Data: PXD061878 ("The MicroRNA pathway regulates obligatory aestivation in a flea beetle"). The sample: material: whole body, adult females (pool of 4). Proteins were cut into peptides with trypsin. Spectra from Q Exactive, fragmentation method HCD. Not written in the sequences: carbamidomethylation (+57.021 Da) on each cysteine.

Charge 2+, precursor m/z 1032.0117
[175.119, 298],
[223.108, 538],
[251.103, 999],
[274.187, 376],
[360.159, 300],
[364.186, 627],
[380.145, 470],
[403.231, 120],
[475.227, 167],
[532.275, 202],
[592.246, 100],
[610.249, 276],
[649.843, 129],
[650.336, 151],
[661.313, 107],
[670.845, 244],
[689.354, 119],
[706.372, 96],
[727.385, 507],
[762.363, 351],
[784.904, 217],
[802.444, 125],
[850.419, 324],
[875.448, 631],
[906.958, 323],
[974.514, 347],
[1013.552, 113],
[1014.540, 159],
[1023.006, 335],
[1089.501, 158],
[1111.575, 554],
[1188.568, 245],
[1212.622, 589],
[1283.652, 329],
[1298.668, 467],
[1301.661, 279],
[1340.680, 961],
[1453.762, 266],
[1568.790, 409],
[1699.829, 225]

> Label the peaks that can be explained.
y(1)+ at 175.12, a(2)+ at 223.11, b(2)+ at 251.10, y(2)+ at 274.19, internal LMD at 360.16, b(3)+ at 364.19, y(3)+ at 403.23, y(4)+ at 532.28, b(5)-H2O+ at 592.25, b(5)+ at 610.25, y(5)+ at 661.31, y(12)++ at 670.85, y(13)++ at 727.39, y(6)+ at 762.36, y(14)++ at 784.90, y(15)++ at 850.42, y(7)+ at 875.45, y(16)++ at 906.96, y(8)+ at 974.51, parent-H2O++ at 1023.01, b(10)+ at 1089.50, y(9)+ at 1111.58, b(11)+ at 1188.57, y(10)+ at 1212.62, y(11)+ at 1283.65, b(12)+ at 1301.66, y(12)+ at 1340.68, y(13)+ at 1453.76, y(14)+ at 1568.79, y(15)+ at 1699.83

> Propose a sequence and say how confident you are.
* SYLMDLGATHVLTEEEVR, very strong

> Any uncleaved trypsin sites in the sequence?
Missed cleavages: none.

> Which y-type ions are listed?
y1, y2, y3, y4, y5, y6, y7, y8, y9, y10, y11, y12, y13, y14, y15 and y16.